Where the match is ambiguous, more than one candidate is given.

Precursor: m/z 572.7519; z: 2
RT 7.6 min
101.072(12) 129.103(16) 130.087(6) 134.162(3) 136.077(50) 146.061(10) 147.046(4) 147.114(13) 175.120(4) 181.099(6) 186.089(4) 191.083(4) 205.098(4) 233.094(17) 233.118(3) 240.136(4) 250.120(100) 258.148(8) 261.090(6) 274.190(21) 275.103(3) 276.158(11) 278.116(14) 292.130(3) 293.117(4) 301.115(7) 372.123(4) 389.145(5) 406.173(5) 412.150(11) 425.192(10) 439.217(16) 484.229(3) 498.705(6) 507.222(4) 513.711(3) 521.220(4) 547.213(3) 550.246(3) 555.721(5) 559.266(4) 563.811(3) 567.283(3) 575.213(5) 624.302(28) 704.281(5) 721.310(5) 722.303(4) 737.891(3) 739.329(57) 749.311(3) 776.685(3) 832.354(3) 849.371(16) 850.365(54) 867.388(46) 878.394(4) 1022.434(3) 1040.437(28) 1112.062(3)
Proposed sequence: NYQDGQYEK
Posterior probability: 99%
Alternatives: none close
Chemical formula: C49H69N13O19 | Precursor error: +5.2 ppm | Measured neutral mass: 1143.489 Da
Ions assigned:
147.114  y1
276.158  y2
439.217  y3
567.283  y4
624.302  y5
739.329  y6
867.388  y7
278.116  b2
406.173  b3
129.103  y1-H2O
130.087  y1-NH3
258.148  y2-H2O
550.246  y4-NH3
721.310  y6-H2O
722.303  y6-NH3
849.371  y7-H2O
850.365  y7-NH3
425.192  y7-H2O++
507.222  y8-NH3++
261.090  b2-NH3
389.145  b3-NH3
250.120  a2
186.089  int. GQ
275.103  int. YE-H2O
292.130  int. YQ
293.117  int. YE
301.115  int. QDG
101.072  immonium Q
136.077  immonium Y

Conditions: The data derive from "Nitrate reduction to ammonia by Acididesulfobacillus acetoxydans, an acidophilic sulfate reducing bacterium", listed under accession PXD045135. Organism: Acididesulfobacillus acetoxydans. The sample: strain: DSM 29876; material: cells; medium: anoxic basal medium with glycerol and yeast extract; time: mid-exponential phase; treatment: sulfate as electron acceptor (20 mM sulfate). Proteins were digested with trypsin. The mass spectrometer used was Orbitrap Exploris 480, with HCD as the fragmentation method.